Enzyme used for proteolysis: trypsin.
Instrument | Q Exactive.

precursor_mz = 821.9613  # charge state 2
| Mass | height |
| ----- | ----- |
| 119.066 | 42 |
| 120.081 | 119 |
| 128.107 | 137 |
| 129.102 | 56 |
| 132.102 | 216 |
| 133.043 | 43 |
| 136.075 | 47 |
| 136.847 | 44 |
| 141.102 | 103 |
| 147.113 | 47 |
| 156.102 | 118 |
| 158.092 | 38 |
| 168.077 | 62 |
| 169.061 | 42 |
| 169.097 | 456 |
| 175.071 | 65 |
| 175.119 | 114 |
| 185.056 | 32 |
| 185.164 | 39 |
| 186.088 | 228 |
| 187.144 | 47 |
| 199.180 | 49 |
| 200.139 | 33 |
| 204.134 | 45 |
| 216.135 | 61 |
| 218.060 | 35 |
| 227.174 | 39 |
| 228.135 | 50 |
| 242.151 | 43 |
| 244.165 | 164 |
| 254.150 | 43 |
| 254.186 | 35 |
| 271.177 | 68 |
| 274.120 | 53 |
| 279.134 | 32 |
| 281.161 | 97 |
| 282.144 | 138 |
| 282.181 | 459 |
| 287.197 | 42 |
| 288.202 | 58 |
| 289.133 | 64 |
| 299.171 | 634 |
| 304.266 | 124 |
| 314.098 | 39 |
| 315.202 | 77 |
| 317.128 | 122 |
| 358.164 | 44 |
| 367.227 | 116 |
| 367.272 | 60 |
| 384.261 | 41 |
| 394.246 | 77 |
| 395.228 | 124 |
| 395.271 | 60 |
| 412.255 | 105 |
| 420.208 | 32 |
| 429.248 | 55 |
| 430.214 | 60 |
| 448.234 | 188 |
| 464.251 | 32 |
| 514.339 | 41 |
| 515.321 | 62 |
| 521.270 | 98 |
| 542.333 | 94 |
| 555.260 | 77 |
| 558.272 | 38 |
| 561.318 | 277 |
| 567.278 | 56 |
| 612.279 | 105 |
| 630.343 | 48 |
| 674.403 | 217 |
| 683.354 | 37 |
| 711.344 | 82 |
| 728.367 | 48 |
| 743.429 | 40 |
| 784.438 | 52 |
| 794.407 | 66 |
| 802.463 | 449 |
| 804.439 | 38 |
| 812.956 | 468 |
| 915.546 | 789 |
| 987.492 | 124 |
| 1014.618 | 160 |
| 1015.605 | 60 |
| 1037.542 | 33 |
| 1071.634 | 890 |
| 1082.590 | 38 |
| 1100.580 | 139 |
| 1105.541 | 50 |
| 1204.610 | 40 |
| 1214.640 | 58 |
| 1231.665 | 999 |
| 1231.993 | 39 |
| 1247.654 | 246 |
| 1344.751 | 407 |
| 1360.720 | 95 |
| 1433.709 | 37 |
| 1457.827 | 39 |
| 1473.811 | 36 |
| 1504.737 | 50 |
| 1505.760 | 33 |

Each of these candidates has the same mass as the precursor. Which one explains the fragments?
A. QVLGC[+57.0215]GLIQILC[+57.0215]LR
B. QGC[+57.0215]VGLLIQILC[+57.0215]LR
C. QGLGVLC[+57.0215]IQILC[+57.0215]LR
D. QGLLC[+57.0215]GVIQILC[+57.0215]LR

Answer: D

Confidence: confident, 99%
Labelled peaks: 175.119 y(1) +R; 288.202 y(2) +L; 448.234 y(3) +C[+57.0215]; 561.318 y(4) +L; 674.403 y(5) +I; 802.463 y(6) +Q; 915.546 y(7) +I; 1014.618 y(8) +V; 1071.634 y(9) +G; 1231.665 y(10) +C[+57.0215]; 1344.751 y(11) +L; 1457.827 y(12) +L; 186.088 b(2) +QG; 299.171 b(3) +L; 412.255 b(4) +L; 728.367 b(7) +C[+57.0215]GV; 1082.590 b(10) +IQI; 1214.640 y(10)-NH3; 168.077 b(2)-H2O; 169.061 b(2)-NH3; 281.161 b(3)-H2O; 282.144 b(3)-NH3; 394.246 b(4)-H2O; 395.228 b(4)-NH3; 555.260 b(5)-NH3; 612.279 b(6)-NH3; 711.344 b(7)-NH3; 158.092 a(2); 271.177 a(3); 384.261 a(4); 812.956 precursor-H2O++; 199.180 internal-LL-CO; 218.060 internal-C[+57.0215]G; 227.174 internal-LL; 242.151 internal-IQ; 274.120 internal-LC[+57.0215]; 317.128 internal-C[+57.0215]GV; 430.214 internal-LC[+57.0215]GV; 133.043 immonium C(cam)